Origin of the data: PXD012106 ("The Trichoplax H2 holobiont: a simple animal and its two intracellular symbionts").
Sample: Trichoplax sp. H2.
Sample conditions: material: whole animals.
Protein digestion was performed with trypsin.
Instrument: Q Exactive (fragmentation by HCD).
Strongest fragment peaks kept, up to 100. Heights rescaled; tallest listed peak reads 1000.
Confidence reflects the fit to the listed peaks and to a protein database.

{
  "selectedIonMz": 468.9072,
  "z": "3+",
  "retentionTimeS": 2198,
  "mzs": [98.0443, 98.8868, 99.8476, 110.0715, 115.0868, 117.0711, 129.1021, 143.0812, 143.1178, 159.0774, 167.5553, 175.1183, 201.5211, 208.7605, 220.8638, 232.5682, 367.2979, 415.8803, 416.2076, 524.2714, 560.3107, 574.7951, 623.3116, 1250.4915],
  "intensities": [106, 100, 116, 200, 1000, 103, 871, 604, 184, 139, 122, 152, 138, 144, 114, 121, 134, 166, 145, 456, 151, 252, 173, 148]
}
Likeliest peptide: AANTGESTIKQER
Posterior probability: 90%
PTMs: none; Monoisotopic mass: 1403.7005 Da; Precursor mass error: -0.5 ppm; Cleavages seen: 5 of 12; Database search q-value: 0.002; Protein match: Uncharacterized protein (TRIADDRAFT_62246, B3SD89); Protein positions: 419-431; Measured neutral mass: 1403.700 Da; Stretches of unproven order: G5-I9, K10-E12
Peak assignments: 115.0868: a2+; 143.0812: b2+; 175.1183: y1+; 524.2714: y9++; 560.3107: y4+; 574.7951: y10++